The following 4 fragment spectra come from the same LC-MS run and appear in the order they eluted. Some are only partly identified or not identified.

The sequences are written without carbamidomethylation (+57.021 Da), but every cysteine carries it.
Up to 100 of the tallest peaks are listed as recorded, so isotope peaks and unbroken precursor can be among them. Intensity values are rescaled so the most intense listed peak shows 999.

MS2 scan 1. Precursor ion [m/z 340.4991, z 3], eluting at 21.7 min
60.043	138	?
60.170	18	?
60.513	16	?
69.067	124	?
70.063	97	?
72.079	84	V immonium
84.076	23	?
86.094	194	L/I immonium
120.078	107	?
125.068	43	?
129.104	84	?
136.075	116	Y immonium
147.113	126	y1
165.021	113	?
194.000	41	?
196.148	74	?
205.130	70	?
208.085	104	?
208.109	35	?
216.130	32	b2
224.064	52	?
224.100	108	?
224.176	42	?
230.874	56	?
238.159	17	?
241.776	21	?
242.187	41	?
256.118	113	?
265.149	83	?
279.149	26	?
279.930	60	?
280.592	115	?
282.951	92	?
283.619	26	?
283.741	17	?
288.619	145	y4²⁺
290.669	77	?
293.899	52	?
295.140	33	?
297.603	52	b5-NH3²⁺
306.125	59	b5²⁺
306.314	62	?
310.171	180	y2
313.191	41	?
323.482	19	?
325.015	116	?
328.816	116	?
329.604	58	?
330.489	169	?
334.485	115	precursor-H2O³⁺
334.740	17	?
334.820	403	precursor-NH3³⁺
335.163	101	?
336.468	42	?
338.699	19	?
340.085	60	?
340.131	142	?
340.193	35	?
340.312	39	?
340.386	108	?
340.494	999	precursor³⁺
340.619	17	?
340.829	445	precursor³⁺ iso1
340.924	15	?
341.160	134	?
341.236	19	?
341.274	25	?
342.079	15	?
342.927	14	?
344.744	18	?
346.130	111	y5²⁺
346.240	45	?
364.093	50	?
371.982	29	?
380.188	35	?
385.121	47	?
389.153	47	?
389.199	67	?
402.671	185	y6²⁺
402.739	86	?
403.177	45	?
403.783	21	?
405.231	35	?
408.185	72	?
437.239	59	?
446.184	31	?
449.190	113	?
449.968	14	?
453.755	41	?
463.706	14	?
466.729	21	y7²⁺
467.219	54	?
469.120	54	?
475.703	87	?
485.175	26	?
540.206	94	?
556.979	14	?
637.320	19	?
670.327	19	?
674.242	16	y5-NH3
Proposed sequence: SKIDEVYK, carrying a calcium ion in place of two protons (+37.947 Da) at an undetermined site
ID confidence: 90%
Protein match: proline dehydrogenase (yusM, I3R1E5) | Species: Haloferax mediterranei

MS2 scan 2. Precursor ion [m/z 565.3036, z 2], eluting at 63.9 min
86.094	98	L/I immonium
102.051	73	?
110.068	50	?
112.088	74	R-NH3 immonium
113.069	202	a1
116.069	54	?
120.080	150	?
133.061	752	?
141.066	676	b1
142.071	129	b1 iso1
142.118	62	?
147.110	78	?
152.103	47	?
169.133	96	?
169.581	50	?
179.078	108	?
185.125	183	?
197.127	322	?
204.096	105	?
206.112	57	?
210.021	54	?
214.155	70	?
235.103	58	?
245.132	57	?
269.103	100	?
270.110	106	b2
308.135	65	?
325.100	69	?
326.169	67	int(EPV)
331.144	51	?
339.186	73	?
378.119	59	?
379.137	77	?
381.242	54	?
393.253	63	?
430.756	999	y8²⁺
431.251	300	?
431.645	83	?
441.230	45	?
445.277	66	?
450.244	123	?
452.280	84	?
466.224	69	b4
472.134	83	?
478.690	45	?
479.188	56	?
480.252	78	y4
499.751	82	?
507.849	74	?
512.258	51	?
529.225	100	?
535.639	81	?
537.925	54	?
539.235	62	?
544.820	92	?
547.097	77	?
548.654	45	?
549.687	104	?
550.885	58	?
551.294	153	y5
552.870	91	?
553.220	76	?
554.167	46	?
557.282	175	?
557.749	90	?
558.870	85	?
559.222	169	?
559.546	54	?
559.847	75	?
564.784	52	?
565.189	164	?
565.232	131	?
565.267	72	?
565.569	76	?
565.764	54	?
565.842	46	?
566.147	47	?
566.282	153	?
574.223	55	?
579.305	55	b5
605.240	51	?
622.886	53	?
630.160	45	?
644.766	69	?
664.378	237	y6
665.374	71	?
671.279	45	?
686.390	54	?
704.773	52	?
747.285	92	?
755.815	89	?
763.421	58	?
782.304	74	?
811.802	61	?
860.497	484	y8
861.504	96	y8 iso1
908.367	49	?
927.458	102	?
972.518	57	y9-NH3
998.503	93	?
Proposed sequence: (carb)-PEPVIAAAYR
ID confidence: 85%
Alternative assignments: something unlisted - 15%
Modifications: carbamylation on the N-terminus | Chemical formula: C51H80N14O15 | Calculated monoisotopic mass: 1128.5928 Da | Protein match: acetyl-CoA C-acyltransferase (paaJ, I3R638) | Species: Haloferax mediterranei

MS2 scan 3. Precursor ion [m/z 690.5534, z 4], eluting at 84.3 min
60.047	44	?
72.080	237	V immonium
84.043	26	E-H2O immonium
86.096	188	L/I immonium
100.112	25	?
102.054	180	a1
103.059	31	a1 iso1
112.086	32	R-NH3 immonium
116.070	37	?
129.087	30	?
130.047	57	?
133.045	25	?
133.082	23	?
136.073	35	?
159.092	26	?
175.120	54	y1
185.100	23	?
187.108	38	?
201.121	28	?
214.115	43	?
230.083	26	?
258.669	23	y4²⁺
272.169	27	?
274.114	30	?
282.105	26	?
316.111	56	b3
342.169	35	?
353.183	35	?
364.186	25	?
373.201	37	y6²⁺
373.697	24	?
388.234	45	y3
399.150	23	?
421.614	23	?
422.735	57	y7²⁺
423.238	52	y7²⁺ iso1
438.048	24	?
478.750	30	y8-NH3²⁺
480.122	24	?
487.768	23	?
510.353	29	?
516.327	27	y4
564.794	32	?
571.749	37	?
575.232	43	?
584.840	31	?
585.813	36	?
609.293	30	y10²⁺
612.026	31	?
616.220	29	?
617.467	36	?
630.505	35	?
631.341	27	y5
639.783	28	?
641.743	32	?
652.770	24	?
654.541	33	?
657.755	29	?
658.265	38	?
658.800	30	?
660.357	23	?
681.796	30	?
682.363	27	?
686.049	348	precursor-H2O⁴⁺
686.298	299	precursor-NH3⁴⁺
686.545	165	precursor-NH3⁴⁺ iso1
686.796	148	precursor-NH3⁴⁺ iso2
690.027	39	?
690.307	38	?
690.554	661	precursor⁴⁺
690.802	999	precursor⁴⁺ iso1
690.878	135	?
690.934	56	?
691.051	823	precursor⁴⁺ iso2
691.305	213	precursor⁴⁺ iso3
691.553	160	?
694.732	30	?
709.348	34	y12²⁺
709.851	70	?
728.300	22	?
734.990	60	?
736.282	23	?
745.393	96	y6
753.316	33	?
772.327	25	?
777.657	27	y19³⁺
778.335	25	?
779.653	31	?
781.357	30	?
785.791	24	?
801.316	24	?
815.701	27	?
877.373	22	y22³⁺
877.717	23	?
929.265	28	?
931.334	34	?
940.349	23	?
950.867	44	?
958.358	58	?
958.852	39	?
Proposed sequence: EGEIEMDMQQILSDEEVNDKNVR, carrying a calcium ion in place of two protons (+37.947 Da) at an undetermined site
ID confidence: 90%
Protein match: (2Fe-2S)-binding protein (fdx, I3R8W4) | Species: Haloferax mediterranei

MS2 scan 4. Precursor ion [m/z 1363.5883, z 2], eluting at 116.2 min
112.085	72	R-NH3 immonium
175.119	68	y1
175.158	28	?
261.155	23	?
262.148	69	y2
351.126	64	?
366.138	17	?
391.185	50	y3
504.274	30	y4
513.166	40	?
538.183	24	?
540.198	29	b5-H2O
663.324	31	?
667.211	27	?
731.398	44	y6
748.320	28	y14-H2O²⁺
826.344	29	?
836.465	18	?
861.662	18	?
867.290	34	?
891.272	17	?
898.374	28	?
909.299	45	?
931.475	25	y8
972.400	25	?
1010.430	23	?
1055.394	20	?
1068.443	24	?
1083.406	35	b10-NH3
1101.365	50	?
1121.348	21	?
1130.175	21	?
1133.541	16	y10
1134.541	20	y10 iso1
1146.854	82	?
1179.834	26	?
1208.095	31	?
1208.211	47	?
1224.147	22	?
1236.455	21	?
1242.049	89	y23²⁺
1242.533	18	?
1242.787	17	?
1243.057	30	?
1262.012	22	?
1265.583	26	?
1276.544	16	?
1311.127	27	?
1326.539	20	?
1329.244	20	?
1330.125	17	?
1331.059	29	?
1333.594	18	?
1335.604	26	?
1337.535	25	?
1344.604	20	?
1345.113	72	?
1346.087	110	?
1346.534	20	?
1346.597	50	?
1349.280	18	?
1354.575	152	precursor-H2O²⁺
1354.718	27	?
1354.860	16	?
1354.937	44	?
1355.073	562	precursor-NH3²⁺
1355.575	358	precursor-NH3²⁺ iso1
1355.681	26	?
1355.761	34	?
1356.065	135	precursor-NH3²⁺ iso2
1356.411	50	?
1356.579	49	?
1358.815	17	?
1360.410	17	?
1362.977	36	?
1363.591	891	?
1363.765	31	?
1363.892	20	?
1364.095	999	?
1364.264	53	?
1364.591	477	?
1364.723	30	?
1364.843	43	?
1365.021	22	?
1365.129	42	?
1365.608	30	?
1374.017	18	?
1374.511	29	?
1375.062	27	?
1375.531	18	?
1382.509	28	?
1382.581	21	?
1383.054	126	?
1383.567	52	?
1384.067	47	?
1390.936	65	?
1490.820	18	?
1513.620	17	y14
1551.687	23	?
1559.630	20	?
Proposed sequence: QDGQEQADDIIAAAESDAENILESR, carrying a calcium ion in place of two protons (+37.947 Da) at an undetermined site
ID confidence: 40%
Alternative assignments: something unlisted - 60%

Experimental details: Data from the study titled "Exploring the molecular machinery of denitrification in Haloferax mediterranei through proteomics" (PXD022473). This sample is of Haloferax mediterranei ATCC 33500 origin. Sample details: strain: R-4 (ATCC 33500); material: membrane fraction (detergent micelles); genotype: wild type; treatment: anaerobic with 50 mM nitrate (denitrifying); time: 6 days anaerobic incubation; medium: 20% salt water with 0.5% yeast extract; extract: Triton X-100 solubilised membrane proteins; method: reversed-phase peptide LC, positive ESI QTOF, Auto MS/MS. The digesting enzyme was trypsin. The spectra were recorded with CID fragmentation.